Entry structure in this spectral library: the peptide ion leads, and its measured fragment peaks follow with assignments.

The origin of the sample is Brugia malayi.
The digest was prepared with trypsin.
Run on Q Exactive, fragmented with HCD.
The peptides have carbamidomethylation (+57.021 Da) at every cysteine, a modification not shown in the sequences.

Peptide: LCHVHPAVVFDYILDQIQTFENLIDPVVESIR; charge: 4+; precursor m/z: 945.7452
101.071	19	immonium Q
102.055	10	immonium E
110.071	37	immonium H
115.086	8	?
120.080	100	immonium F
129.101	27	?
130.085	9	?
133.060	8	?
136.075	68	immonium Y
159.090	20	?
169.096	10	internal PA
169.132	25	internal PV-CO
171.111	8	internal AV
173.127	14	internal SI-CO
175.118	21	y1
183.111	9	internal SI-H2O
185.091	9	internal DP-CO
185.164	10	?
197.127	26	internal PV
199.179	12	internal IL-CO
200.138	13	internal NL-CO
201.122	24	internal SI
211.143	8	?
212.101	10	?
213.085	12	internal DP
217.080	9	internal ES
221.127	8	internal TF-CO
226.081	9	?
227.174	9	internal IL
228.133	9	internal NL
229.117	12	internal LD
235.117	8	internal HP
242.148	14	internal QI
244.091	19	internal DQ
249.121	12	internal TF
277.117	14	internal FE
296.195	9	internal PVV
312.152	13	internal DPV
357.174	13	internal LDQ
375.232	15	y3
376.257	10	?
400.234	15	y7²⁺
408.200	10	b7²⁺
411.178	14	b3
457.734	12	b8²⁺
504.274	15	y4
507.267	11	b9²⁺
603.341	20	y5
638.314	20	b11²⁺
647.304	14	b5
719.845	29	b12²⁺
776.385	13	b13²⁺
799.461	88	y7
832.927	8	b14²⁺
833.429	16	b14²⁺ isotope
890.441	10	b15²⁺
914.489	58	y8
954.473	9	b16²⁺
1011.009	11	b17²⁺
1027.571	39	y9
1075.534	13	?
1137.941	8	?
1264.611	9	?
1377.667	14	?
Confidence: 99%

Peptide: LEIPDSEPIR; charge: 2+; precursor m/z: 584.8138
102.055	3	immonium E
103.424	2	?
109.646	1	?
116.070	2	?
120.080	2	?
130.086	2	?
138.104	1	?
150.989	2	?
158.092	2	y1-NH3
161.996	5	?
175.118	11	y1
183.149	9	internal IP-CO
185.091	3	internal PD-CO
203.066	2	internal DS
207.559	2	?
210.143	2	?
211.143	2	internal IP
213.086	6	internal PD
215.138	36	a2
224.690	2	?
243.120	2	?
243.133	72	b2
243.143	2	?
259.657	2	?
268.038	2	?
271.175	3	y2-NH3
282.933	1	?
300.117	2	internal PDS
302.997	3	?
318.992	5	?
320.973	2	?
320.992	100	?
336.255	2	?
339.002	8	?
349.594	1	?
350.009	7	?
356.217	6	b3
368.228	8	y3-NH3
377.951	2	?
385.254	12	y3
395.185	1	?
395.962	3	?
407.206	15	y7²⁺
407.632	2	?
463.749	12	y8²⁺
487.829	2	?
514.294	2	y4
601.327	17	y5
633.490	1	?
665.675	2	?
680.256	1	?
716.355	6	y6
730.471	2	?
813.406	64	y7
918.413	2	?
926.488	8	y8
1068.373	2	?
1089.905	2	?
Confidence: 99%